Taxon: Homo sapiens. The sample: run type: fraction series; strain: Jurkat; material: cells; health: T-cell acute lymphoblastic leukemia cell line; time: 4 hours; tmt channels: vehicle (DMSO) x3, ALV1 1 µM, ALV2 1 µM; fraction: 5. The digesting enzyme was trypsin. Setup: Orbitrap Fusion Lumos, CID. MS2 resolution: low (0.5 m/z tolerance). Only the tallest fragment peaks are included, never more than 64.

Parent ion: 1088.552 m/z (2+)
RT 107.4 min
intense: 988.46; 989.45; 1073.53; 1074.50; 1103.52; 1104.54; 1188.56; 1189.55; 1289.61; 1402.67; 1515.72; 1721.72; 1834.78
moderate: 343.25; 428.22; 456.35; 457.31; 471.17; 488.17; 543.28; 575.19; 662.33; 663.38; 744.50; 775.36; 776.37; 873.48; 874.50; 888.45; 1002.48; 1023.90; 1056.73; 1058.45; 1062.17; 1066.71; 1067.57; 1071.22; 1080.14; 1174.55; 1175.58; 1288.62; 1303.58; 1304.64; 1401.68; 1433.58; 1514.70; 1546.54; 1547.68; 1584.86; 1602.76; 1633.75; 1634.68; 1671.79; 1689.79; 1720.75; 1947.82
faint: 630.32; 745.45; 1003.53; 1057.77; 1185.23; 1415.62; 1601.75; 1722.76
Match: (tmt)-LLSSNEDDANILSSPTDR (prob. 0.99)
Modified residues: a TMT 6/10/11-plex tag on the N-terminus | Molecular formula: C87[13C]4H151N24[15N]O36 | Explained intensity: 45% | Source protein: Mediator of RNA polymerase II transcription subunit 24 (MED24, O75448) | Position in protein: 860-877 | Protein's organism: Homo sapiens | Precursor neutral mass: 2175.089 Da
Matched peaks: 343.25 -> b1+ | 428.22 -> a2+ | 456.35 -> b2+ | 457.31 -> b2+ M+1 | 471.17 -> y4-NH3+ | 488.17 -> y4+ | 543.28 -> b3+ | 575.19 -> y5+ | 630.32 -> b4+ | 662.33 -> y6+ | 744.50 -> b5+ | 775.36 -> y7+ | 873.48 -> b6+ | 874.50 -> b6+ M+1 | 888.45 -> y8+ | 988.46 -> b7+ | 1002.48 -> y9+ | 1003.53 -> y9+ M+1 | 1073.53 -> y10+ | 1103.52 -> b8+ | 1174.55 -> b9+ | 1188.56 -> y11+ | 1288.62 -> b10+ | 1303.58 -> y12+ | 1401.68 -> b11+ | 1415.62 -> y13-NH3+ | 1514.70 -> b12+ | 1546.54 -> y14+ | 1584.86 -> b13-NH3+ | 1601.75 -> b13+ | 1633.75 -> y15+ | 1671.79 -> b14-NH3+ | 1720.75 -> y16+